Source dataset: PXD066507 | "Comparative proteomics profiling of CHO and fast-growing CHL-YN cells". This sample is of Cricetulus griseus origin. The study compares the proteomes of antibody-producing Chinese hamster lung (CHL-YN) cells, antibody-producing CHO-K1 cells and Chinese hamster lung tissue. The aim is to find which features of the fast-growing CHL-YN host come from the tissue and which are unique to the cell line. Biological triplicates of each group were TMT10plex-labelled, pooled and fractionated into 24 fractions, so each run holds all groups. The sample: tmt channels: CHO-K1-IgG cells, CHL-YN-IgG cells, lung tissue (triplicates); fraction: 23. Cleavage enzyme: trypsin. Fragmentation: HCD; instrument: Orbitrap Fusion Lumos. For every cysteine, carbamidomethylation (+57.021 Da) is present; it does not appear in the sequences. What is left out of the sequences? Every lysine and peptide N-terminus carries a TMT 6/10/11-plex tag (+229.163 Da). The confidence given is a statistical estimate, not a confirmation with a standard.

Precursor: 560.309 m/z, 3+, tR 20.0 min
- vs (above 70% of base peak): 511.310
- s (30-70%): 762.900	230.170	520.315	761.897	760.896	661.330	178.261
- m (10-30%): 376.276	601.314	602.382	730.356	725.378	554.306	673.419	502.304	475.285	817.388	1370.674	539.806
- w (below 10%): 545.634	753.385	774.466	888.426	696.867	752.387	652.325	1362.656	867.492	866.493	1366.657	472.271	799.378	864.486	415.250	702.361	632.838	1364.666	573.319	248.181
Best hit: GQGEESATASRK, probability 0.99
PTMs: only the fixed ones; Calculated mass: 1677.9052 Da; Intensity explained: 35%; Cleavages seen: 8 of 11; Residues the ladder does not order: T8-R11
Fragment annotation:
cleaved tag 230.170
y1+ 376.276
b2+ 415.250
b3+ 472.271
y7++ 475.285
y8++ 539.806
precursor-H2O+++ 554.306
a4+ 573.319
b4+ 601.314
y3-NH3+ 602.382
y10++ 632.838
b11++ 652.325
y4-NH3+ 673.419
y11++ 696.867
a5+ 702.361
b5+ 730.356
y5-NH3+ 774.466
b6-H2O+ 799.378
b6+ 817.388
b7+ 888.426